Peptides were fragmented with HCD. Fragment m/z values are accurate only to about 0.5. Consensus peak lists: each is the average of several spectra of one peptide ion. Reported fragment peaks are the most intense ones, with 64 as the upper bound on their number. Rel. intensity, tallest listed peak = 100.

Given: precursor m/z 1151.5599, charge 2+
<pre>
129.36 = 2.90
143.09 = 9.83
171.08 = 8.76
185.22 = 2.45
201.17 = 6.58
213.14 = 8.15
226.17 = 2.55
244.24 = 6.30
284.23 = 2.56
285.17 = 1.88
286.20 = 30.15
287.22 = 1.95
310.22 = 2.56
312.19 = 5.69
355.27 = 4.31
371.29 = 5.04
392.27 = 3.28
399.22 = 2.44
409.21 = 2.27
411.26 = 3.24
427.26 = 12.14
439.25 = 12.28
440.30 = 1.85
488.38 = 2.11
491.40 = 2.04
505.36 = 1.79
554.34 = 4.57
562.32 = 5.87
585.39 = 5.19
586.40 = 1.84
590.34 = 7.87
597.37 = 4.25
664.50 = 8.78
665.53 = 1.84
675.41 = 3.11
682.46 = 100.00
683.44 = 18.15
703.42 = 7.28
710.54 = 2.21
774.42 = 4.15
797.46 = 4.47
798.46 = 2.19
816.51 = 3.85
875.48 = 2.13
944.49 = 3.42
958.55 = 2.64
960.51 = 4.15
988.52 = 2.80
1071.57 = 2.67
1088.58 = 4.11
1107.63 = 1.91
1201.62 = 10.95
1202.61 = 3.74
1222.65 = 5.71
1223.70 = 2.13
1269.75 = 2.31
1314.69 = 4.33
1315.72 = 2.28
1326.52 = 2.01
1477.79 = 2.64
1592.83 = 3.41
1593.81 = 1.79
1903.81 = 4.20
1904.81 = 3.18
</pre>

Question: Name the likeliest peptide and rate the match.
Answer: GLDIPDVDYILQYDPPDEPK (confidence 0.99)

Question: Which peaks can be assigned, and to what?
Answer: a2 at 143.09, b2 at 171.08, y2-H2O at 226.17, y2 at 244.24, b3 at 286.20, y3-H2O at 355.27, a4 at 371.29, b4 at 399.22, y4 at 488.38, y5 at 585.39, y5 isotope at 586.40, y6-H2O at 664.50, y6-H2O isotope at 665.53, y6 at 682.46, y6 isotope at 683.44, b7 at 710.54, b9 at 988.52, y9-NH3 at 1071.57, y9 at 1088.58, y10 at 1201.62, y10 isotope at 1202.61, y11 at 1314.69, y11 isotope at 1315.72, y16 at 1903.81, y16 isotope at 1904.81

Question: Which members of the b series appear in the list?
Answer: b2, b3, b4, b7 and b9.

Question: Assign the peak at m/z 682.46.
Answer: That peak, m/z 682.46, is y6: the last 6 residues (PPDEPK), charge 1+.

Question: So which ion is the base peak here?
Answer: The ion at m/z 682.46 is y6, corresponding to the last 6 residues (PPDEPK), charge 1+.

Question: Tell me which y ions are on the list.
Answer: y2, y4, y5, y6, y9, y10, y11 and y16.